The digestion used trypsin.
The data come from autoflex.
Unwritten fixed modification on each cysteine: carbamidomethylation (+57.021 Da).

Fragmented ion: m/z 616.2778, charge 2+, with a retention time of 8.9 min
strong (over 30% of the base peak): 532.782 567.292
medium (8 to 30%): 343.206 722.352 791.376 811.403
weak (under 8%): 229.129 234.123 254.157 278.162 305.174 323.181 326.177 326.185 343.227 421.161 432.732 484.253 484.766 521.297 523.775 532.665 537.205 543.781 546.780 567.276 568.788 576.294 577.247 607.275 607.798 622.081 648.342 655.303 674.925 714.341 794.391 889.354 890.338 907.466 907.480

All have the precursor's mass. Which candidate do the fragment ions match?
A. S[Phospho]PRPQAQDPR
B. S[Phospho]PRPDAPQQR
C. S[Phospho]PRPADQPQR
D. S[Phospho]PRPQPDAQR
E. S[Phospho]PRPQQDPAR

Candidate E.

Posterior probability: 0.99
Assigned peaks: 229.129 = y2-17, 323.181 = b3-98, 326.185 = y3-17, 343.206 = y3, 421.161 = b3, 484.253 = y8^2+, 523.775 = y9-18^2+, 532.782 = y9^2+, 567.292 = precursor-98^2+, 607.275 = precursor-18^2+, 714.341 = y6, 722.352 = internal PRPQQD, 791.376 = b7-98, 794.391 = y7-17, 811.403 = y7, 889.354 = b7